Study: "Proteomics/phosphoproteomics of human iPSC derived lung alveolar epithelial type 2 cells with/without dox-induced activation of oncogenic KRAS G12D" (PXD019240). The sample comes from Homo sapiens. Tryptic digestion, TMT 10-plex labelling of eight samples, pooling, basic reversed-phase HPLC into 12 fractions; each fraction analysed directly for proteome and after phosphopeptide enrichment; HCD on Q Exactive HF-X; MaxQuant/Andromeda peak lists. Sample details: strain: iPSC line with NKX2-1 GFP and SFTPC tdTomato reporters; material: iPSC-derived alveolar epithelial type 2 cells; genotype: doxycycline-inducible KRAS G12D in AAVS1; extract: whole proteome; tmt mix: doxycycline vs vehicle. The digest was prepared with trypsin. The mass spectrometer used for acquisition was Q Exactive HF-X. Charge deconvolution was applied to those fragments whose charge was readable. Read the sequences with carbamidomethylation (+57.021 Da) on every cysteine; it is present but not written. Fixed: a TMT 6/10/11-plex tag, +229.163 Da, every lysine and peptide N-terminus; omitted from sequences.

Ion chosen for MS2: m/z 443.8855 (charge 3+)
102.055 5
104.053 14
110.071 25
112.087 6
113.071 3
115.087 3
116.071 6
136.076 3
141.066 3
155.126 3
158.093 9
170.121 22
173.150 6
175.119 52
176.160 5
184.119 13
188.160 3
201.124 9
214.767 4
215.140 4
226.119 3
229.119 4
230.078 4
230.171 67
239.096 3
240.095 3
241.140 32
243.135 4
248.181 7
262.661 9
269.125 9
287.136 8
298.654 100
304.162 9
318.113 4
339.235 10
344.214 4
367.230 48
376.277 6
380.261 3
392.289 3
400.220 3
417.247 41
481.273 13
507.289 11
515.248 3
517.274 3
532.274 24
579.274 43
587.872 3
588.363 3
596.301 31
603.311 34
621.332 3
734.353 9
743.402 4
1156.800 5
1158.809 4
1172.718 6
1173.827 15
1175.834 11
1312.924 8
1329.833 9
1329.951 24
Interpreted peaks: 175.119 [y1 +R] | 304.162 [y2 +E] | 417.247 [y3 +L] | 532.274 [y4 +D] | 603.311 [y5 +A] | 734.353 [y6 +M] | 367.230 [b1 +H] | 184.119 [b1^2+] | 481.273 [b2 +N] | 241.140 [b2^2+] | 596.301 [b3 +D] | 298.654 [b3^2+] | 158.093 [y1-NH3] | 287.136 [y2-NH3] | 400.220 [y3-NH3] | 515.248 [y4-NH3] | 579.274 [b3-NH3] | 339.235 [a1] | 201.124 [int(DL-CO)] | 215.140 [int(LE-CO)] | 229.119 [int(DL)] | 230.078 [int(ND)] | 243.135 [int(LE)] | 318.113 [int(DMA)] | 102.055 [imm E] | 104.053 [imm M] | 110.071 [imm H] | 112.087 [imm R-NH3] | 230.171 [intact tag]
Peptide: HNDMADLER
Match confidence: secure, 99%
Competing matches: n/a
Formula: C51[13C]4H89N16[15N]O19S
Theoretical neutral mass: 1328.6346 Da
Precursor error: +0.1 ppm
Matched intensity: 74%
Backbone bonds with an ion: 8 of 8
Taxon: Homo sapiens
Observed mass: 1328.635 Da
Order taken from the database: none